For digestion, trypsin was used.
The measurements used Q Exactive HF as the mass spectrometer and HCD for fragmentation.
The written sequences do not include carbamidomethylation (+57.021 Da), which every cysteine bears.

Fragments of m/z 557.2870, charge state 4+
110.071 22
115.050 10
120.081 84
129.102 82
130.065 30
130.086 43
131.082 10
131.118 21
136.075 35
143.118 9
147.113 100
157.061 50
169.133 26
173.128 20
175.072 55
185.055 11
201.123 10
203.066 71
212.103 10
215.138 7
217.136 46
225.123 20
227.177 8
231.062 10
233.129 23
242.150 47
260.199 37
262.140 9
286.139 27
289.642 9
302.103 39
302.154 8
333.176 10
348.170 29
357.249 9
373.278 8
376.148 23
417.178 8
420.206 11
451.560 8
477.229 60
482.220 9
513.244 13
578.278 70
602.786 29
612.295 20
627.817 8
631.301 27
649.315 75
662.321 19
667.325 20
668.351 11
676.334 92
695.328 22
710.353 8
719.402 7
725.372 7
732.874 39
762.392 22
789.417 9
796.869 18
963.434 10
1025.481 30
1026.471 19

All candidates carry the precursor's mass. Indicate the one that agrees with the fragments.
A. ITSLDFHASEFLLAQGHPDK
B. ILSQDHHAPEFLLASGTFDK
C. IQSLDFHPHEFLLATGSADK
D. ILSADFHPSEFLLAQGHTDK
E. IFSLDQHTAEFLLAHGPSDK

Option: C; peptide: IQSLDFHPHEFLLATGSADK. Totals of matched b and y ions: 4 for A, 4 for B, 15 for C, 4 for D and 2 for E.

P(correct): 99%
Identified fragments:
147.113,y1+
676.334,b11++
120.081,imm(F)
129.102,y1-H2O+
649.315,y7+
578.278,y6+
477.229,y5+
242.150,b2+
130.086,y1-NH3+
732.874,b12++
602.786,b10++
631.301,y7-H2O+
762.392,y8+
110.071,imm(H)
173.128,int(SL-CO)
225.123,b2-NH3+
667.325,b11-H2O++
662.321,y18+++
513.244,int(LDFH)
420.206,y4+
333.176,y3+
201.123,int(SL)
289.642,y6++
789.417,b13++
262.140,y2+
227.177,int(LL)